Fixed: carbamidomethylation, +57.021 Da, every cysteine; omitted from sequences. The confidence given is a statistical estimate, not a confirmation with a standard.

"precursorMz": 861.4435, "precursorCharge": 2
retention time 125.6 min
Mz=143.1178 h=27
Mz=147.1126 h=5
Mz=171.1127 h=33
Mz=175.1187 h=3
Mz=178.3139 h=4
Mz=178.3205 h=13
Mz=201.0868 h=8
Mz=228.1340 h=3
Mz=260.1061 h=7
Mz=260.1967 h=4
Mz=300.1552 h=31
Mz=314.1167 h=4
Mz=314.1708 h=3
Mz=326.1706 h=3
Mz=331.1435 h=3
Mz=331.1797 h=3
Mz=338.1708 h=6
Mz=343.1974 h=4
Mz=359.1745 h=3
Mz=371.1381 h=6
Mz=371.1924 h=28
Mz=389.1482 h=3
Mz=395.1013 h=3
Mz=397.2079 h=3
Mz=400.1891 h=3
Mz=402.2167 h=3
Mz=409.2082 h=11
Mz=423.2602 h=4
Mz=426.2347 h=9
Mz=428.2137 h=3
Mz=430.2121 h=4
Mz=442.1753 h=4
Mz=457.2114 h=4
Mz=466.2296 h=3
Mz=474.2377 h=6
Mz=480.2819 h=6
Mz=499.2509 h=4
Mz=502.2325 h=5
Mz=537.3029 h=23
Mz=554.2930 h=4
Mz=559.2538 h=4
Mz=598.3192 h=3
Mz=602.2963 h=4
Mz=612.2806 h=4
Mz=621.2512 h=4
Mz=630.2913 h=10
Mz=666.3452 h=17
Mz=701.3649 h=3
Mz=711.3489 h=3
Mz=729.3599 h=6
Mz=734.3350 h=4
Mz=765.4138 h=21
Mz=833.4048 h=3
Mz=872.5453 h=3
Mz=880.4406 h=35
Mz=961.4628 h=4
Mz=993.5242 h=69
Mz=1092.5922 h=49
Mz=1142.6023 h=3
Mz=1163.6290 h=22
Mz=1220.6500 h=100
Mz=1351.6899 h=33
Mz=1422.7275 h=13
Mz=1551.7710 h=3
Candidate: GLEAMGAVIDVEGGYIK - 99%
Modified residues: none
Precursor error: +1.1 ppm
Matched intensity: 83%
Explained peaks: y1 = 147.11, y2 = 260.20, y3 = 423.26, y4 = 480.28, y5 = 537.30, y6 = 666.35, y7 = 765.41, y8 = 880.44, y9 = 993.52, y10 = 1092.59, y11 = 1163.63, y12 = 1220.65, y13 = 1351.69, y14 = 1422.73, y15 = 1551.77, b2 = 171.11, b3 = 300.16, b4 = 371.19, b5 = 502.23, b6 = 559.25, b7 = 630.29, b8 = 729.36, b7-H2O = 612.28, b8-H2O = 711.35, a2 = 143.12, a4 = 343.20, a5 = 474.24, a7 = 602.30, a8 = 701.36, internal EA = 201.09, internal GAV = 228.13, internal AMG = 260.11, internal LEA = 314.17, internal AMGA = 331.14, internal MGAV = 359.17, internal EAMG = 389.15

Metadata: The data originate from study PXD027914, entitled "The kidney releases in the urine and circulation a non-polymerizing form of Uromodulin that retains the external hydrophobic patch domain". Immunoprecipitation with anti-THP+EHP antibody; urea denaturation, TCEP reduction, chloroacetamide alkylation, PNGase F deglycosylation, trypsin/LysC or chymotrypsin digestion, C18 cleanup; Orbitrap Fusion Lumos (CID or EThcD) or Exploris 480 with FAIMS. Recorded for this sample: organism: Homo sapiens; method: Orbitrap Fusion Lumos, trypsin digest, EThcD. For digestion, trypsin was used. For these spectra the fragmentation method was HCD.